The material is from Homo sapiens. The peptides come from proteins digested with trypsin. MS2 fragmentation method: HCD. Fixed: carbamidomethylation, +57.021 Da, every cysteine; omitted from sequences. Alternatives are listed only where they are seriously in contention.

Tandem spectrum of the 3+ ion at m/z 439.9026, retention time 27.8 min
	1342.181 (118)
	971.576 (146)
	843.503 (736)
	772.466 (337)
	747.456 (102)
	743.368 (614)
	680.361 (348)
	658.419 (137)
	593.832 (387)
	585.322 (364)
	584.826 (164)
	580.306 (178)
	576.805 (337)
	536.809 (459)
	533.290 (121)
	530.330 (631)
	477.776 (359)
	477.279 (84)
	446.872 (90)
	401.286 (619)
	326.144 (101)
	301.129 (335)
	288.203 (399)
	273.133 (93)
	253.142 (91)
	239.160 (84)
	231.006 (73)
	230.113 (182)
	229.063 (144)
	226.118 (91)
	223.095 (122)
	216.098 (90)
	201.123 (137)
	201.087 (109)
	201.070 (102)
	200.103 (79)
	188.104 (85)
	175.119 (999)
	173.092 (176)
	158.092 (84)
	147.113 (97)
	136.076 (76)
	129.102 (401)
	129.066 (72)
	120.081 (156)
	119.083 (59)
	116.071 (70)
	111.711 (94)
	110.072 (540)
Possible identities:
#1 MNTQANKELIR | 99%
Formula: C54H96N18O18S
Matched intensity: 55%
Bond coverage: 9 of 10
Protein match: Tetratricopeptide repeat protein 23-like (TTC23L, Q6PF05)
Location: 85-95
Precursor neutral mass: 1316.686 Da
Fragment ions: 175.119 (y1) | 288.203 (y2) | 401.286 (y3) | 530.330 (y4) | 658.419 (y5) | 772.466 (y6) | 843.503 (y7) | 536.809 (y9(2+)) | 593.832 (y10(2+)) | 158.092 (y1-NH3) | 477.279 (y8-H2O(2+)) | 477.776 (y8-NH3(2+)) | 584.826 (y10-H2O(2+)) | 585.322 (y10-NH3(2+)) | 229.063 (b2-NH3) | 188.104 (int. NT-CO) | 200.103 (int. QA) | 216.098 (int. NT) | 230.113 (int. TQ)